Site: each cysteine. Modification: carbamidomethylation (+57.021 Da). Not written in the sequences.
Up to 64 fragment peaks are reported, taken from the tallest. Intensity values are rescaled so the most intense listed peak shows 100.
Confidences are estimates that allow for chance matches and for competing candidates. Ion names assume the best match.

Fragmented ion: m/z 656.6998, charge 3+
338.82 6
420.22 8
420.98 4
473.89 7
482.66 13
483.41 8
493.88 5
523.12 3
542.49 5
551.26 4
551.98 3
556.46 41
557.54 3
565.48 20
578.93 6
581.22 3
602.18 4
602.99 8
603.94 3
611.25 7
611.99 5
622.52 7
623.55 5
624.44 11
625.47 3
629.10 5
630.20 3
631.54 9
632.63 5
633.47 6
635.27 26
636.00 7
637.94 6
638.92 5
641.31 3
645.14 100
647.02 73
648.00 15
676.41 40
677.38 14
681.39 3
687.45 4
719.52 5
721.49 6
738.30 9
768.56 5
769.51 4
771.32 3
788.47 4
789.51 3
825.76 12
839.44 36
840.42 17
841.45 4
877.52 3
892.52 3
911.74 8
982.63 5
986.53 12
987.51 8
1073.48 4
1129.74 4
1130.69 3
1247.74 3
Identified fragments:
647.02	b12++
556.46	b11-H2O++
676.41	y6
839.44	y7
565.48	b11++
840.42	y7 iso1
677.38	y6 iso1
986.53	y8
825.76	b15++
624.44	y11++
420.22	y7++
987.51	y8 iso1
622.52	b6
721.49	b7
982.63	b10
1129.74	b11
1073.48	y9
1130.69	b11 iso1
1247.74	y11
Candidates, best first: {"KGLPLLVSSSFYPFLGDK": "99%"}
Elemental formula: C95H146N20O25; Calculated monoisotopic mass: 1967.0768 Da; Precursor error: +0.4 ppm; Intensity explained: 48%; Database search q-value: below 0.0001; Measured neutral mass: 1967.078 Da; Residues the ladder does not order: K1-L6, P13-L15, G16-K18

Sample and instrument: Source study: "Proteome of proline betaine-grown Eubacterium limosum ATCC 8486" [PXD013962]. The sample under study is from Eubacterium limosum. Experimental condition: strain: ATCC 8486; material: cells; medium: defined medium with 50 mM proline betaine; treatment: growth substrate proline betaine. Proteins were cut into peptides with trypsin. Analysis was carried out on Orbitrap Fusion. Fragment m/z values are accurate only to about 0.5.